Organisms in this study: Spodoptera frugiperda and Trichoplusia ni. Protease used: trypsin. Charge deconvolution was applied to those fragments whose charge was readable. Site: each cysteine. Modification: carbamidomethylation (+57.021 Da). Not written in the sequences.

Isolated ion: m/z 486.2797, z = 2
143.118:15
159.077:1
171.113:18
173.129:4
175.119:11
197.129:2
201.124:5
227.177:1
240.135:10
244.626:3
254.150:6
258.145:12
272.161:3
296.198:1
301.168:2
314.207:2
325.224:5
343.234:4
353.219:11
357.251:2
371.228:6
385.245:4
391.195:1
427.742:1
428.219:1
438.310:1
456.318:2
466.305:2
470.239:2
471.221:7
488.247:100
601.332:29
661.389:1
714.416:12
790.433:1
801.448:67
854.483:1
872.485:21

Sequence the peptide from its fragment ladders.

Taking the precursor at m/z 486.2797 with its charge of 2+, we get a neutral mass of 970.545 Da.

Starting from water plus a proton (19.018), the y series reads from the C-terminus:
y1 175.119: +156.101 = R
y3 391.195: +216.076 = possibly D + T, or E + S
y4 488.247: +97.052 = P
y5 601.332: +113.085 = L/I
y6 714.416: +113.084 = L/I
y7 801.448: +87.032 = S
y8 872.485: +71.037 = A
Interval from the last y ion to the full peptide (MH+): 99.07 = V

Here is the b series, read from the N-terminus and starting from a proton (1.007):
b2 171.113: +170.106 = possibly A + V, or G + L/I
b3 258.145: +87.032 = S
b4 371.228: +113.083 = L/I

These steps get as far as VASLLP[216.076 Da]R, leaving the gaps open. L stands for leucine or isoleucine, which have the same mass.

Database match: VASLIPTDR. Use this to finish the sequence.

216.076: TD, 216.075 by calculation
Total: 970.545 Da calculated, 970.545 Da from the precursor.

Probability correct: 99%
Peak labels: a2 = 143.118 | internal AS = 159.077 | b2 = 171.113 | internal SL-CO = 173.129 | y1 = 175.119 | internal SL = 201.124 | internal LI = 227.177 | b3-H2O = 240.135 | y4++ = 244.626 | internal ASL-H2O = 254.150 | b3 = 258.145 | internal ASL = 272.161 | internal SLI-H2O = 296.198 | y5++ = 301.168 | internal SLI = 314.207 | a4 = 343.234 | b4-H2O = 353.219 | b4 = 371.228 | internal ASLI = 385.245 | y3 = 391.195 | y8-H2O++ = 427.742 | b5-H2O = 466.305 | y4-H2O = 470.239 | y4-NH3 = 471.221 | y4 = 488.247 | y5 = 601.332 | y6 = 714.416 | y7 = 801.448 | y8 = 872.485